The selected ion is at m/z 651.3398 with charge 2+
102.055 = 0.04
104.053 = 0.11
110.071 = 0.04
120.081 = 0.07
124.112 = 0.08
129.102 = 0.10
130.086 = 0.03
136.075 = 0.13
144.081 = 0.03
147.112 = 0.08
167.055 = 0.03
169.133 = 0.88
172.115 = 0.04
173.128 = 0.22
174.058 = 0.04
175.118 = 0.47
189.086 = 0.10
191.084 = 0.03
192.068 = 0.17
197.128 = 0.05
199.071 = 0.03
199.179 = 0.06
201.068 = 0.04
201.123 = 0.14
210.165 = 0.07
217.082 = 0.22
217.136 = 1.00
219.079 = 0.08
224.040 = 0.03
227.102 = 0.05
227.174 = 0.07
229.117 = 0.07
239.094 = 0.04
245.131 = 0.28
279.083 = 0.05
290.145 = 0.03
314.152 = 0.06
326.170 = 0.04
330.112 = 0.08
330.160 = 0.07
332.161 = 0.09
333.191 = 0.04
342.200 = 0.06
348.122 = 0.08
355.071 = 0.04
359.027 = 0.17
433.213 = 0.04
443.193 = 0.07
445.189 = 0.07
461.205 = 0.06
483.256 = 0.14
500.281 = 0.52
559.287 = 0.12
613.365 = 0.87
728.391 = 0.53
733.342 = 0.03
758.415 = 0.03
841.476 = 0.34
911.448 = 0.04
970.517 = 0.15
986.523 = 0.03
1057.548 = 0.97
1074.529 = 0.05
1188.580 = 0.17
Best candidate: IMSEIDLPLDR - 65%; or IMSEIDIPLDR - 30%
Neutral mass: 1300.665 Da
Matched peaks, assuming the first: 175.118 -> y1, 290.145 -> y2, 500.281 -> y4, 613.365 -> y5, 728.391 -> y6, 841.476 -> y7, 970.517 -> y8, 1057.548 -> y9, 1188.580 -> y10, 245.131 -> b2, 332.161 -> b3, 461.205 -> b4, 483.256 -> y4-NH3, 314.152 -> b3-H2O, 443.193 -> b4-H2O, 217.136 -> a2, 433.213 -> a4, 189.086 -> internal SE-CO, 191.084 -> internal MS-CO, 199.071 -> internal SE-H2O, 201.068 -> internal MS-H2O, 201.123 -> internal ID-CO, 217.082 -> internal SE, 219.079 -> internal MS, 229.117 -> internal ID, 326.170 -> internal DLP, 330.112 -> internal MSE-H2O, 342.200 -> internal IDL, 348.122 -> internal MSE, 445.189 -> internal SEID, 102.055 -> imm E, 104.053 -> imm M

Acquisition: The digest was prepared with trypsin. Which instrument? Q Exactive HF.